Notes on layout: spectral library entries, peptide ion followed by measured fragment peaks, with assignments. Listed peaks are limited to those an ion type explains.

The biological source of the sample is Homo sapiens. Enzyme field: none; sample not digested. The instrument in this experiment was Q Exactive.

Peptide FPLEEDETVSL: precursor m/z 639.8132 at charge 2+
* 132.102 59 "y1"
* 201.124 17 "y2-H2O"
* 219.134 100 "y2"
* 245.129 11 "b2"
* 340.187 11 "internal-PLE"
* 469.232 19 "internal-PLEE"
* 487.255 18 "b4"
* 584.258 11 "internal-PLEED"
* 713.297 19 "internal-PLEEDE"
* 731.318 15 "b6"
* 860.371 18 "b7"
* 943.404 82 "b8-H2O"
* 961.412 22 "b8"
ID confidence: 99%

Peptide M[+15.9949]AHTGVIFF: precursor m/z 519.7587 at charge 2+
* 166.086 59 "y1"
* 298.139 17 "b6-H2O²⁺"
* 313.155 39 "y2"
* 356.139 10 "b3"
* 439.179 14 "b4-H2O"
* 514.207 13 "b5"
* 549.277 15 "b6-CH4SO"
* 585.280 27 "a6"
* 613.277 94 "b6"
* 662.363 16 "b7-CH4SO"
* 698.366 17 "a7"
* 708.350 15 "b7-H2O"
* 726.361 100 "b7"
* 809.429 12 "b8-CH4SO"
* 873.425 14 "b8"
ID confidence: 99%

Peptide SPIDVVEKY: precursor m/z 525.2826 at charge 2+
* 136.076 15 "immonium Y"
* 157.097 54 "a2"
* 182.081 19 "y1"
* 183.149 28 "internal-PI-CO"
* 185.092 47 "b2"
* 201.123 5 "internal-ID-CO"
* 211.144 10 "internal-PI"
* 215.103 9 "internal-DV"
* 229.118 14 "internal-ID"
* 240.134 50 "internal-EK-H2O"
* 258.144 12 "internal-EK"
* 280.165 7 "b3-H2O"
* 298.175 11 "b3"
* 310.176 48 "y2"
* 314.171 15 "internal-DVV"
* 326.171 25 "internal-PID"
* 328.186 15 "internal-IDV"
* 357.212 8 "internal-VEK"
* 413.203 39 "b4"
* 421.207 16 "y3-H2O"
* 425.239 16 "internal-PIDV"
* 439.219 29 "y3"
* 443.213 19 "internal-DVVE"
* 484.276 11 "a5"
* 512.272 26 "b5"
* 538.287 28 "y4"
* 593.330 5 "b6-H2O"
* 611.340 11 "b6"
* 637.355 28 "y5"
* 653.352 8 "internal-PIDVVE"
* 734.370 7 "y6-H2O"
* 740.382 6 "b7"
* 752.381 100 "y6"
* 865.462 57 "y7"
* 962.517 41 "y8"
ID confidence: 99%

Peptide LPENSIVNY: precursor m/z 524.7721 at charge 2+
* 136.076 100 "immonium Y"
* 182.081 64 "y1"
* 183.149 16 "a2"
* 279.098 40 "y2-NH3"
* 296.124 38 "y2"
* 323.135 75 "internal-PEN-H2O"
* 341.145 40 "internal-PEN"
* 428.178 19 "internal-PENS"
* 513.268 30 "a5"
* 541.262 90 "b5"
* 626.350 50 "a6"
* 636.337 40 "b6-H2O"
* 637.330 21 "b6-NH3"
* 654.346 50 "b6"
ID confidence: 98%

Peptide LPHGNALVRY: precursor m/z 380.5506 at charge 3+
* 136.076 16 "immonium Y"
* 338.183 13 "y2"
* 437.252 100 "y3"
* 456.737 6 "y8-NH3²⁺"
* 477.222 13 "internal-PHGNA"
* 513.779 9 "y9²⁺"
* 550.336 20 "y4"
* 562.310 11 "a6"
* 590.303 28 "b6"
* 621.377 11 "y5"
* 735.413 7 "y6"
* 792.435 57 "y7"
* 929.494 51 "y8"
ID confidence: 99%